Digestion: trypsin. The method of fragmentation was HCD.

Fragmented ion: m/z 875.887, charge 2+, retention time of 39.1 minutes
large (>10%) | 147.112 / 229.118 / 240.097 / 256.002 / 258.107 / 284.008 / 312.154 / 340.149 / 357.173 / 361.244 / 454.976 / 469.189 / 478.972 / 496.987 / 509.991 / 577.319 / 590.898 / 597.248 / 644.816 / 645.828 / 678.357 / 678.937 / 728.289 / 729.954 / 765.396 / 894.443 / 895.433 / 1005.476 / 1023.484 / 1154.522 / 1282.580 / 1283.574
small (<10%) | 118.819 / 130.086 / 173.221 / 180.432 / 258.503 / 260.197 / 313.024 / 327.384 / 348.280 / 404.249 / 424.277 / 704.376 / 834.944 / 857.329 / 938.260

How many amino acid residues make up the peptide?
It has 15 residues.

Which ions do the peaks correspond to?
1023.484 [y9] | 765.396 [y7] | 1154.522 [y10] | 894.443 [y8] | 340.149 [b3] | 469.189 [b4] | 597.248 [b5] | 728.289 [b6] | 240.097 [int. EQ-H2O] | 229.118 [int. EV] | 258.107 [int. EQ] | 577.319 [y5] | 357.173 [int. VEQ] | 312.154 [a3] | 361.244 [y3] | 678.357 [y6] | 1283.574 [y11 isotope] | 147.112 [y1] | 1282.580 [y11] | 1005.476 [y9-H2O] | 130.086 [y1-NH3] | 857.329 [b7] | 260.197 [y2]

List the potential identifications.
1. (-17.03)-QEVEQMEESTSETLK: 99%